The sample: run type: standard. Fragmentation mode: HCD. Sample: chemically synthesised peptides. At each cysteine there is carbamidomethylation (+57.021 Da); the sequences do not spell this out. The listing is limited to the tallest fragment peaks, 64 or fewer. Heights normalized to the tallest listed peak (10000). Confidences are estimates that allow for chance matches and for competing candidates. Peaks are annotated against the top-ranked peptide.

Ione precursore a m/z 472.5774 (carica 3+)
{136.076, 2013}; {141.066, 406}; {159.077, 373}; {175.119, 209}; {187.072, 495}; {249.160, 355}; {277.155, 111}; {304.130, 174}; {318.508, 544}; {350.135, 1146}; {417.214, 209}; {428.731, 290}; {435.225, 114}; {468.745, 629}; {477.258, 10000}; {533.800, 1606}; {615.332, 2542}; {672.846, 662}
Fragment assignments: y1 +R = 175.119; y6++ = 428.731; y7++ +P = 477.258; y8++ +L = 533.800; y9++ +Y = 615.332; y10++ +D = 672.846; b2 +AD = 187.072; b3 +Y = 350.135; y7-NH3++ = 468.745; a2 = 159.077; internal-YL-CO = 249.160; internal-YL = 277.155; immonium Y = 136.076
Possible sequences: {"ADYLPWNQPRR": "99%"}
Elemental formula: C64H94N20O17; Calculated monoisotopic mass: 1414.7106 Da; Matched intensity: 93%; Precursor neutral mass: 1414.710 Da